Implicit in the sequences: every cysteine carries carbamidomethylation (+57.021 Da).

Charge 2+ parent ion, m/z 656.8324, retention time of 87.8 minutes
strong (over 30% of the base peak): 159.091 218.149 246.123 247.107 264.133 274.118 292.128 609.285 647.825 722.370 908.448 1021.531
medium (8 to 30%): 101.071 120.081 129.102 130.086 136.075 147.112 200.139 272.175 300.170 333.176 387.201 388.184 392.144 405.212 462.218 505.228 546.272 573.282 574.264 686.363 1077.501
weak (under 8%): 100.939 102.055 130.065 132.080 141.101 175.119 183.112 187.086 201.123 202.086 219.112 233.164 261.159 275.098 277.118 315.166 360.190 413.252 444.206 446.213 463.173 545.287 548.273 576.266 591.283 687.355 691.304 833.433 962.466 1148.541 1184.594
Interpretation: QYLWLFEDAK
Posterior probability: 99%
Molecular formula: C64H89N13O17 | Monoisotopic mass: 1311.6499 Da | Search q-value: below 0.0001 | Protein match: glucose-1-phosphate adenylyltransferase (AXG93_4080s1120, A0A176VWH1) | Residues: 260-269 | Species: Marchantia polymorpha | Observed mass: 1311.650 Da
Matched peaks: 159.09: immonium W, 722.37: y6, 908.45: y7, 609.29: y5, 264.13: a2, 647.83: prec-H2O++, 218.15: y2, 1021.53: y8, 274.12: b2-H2O, 292.13: b2, 129.10: y1-H2O, 147.11: y1, 405.21: b3, 574.26: b4-NH3, 333.18: y3, 300.17: int(LW), 462.22: y4, 120.08: immonium F, 1077.50: b8-H2O, 387.20: b3-H2O, 272.18: int(LW-CO), 136.08: immonium Y, 130.09: y1-NH3, 392.14: int(FED), 388.18: b3-NH3, 686.36: b5-H2O, 101.07: a1, 573.28: b4-H2O, 200.14: y2-H2O, 505.23: int(LFED), 444.21: y4-H2O, 275.10: b2-NH3, 446.21: y7-NH3++, 413.25: int(LWL), 261.16: int(LF), 277.12: int(FE), 1184.59: y9, 962.47: b7-H2O, 833.43: b6-H2O, 201.12: y2-NH3, 233.16: int(LF-CO), 1148.54: b9-H2O, 102.06: immonium E, 315.17: y3-H2O

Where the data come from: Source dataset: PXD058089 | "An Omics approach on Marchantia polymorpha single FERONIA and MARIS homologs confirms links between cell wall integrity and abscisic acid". The sample derives from Marchantia polymorpha. The sample: run type: fraction series; material: thallus with rhizoids; pooled conditions: Tak-1, Tak-2, Mpfer-1, Mpmri-1; extract: strong cation exchange fractionation; fraction: SCX fraction 8. The digesting enzyme was trypsin. Acquired on Q Exactive Plus with HCD.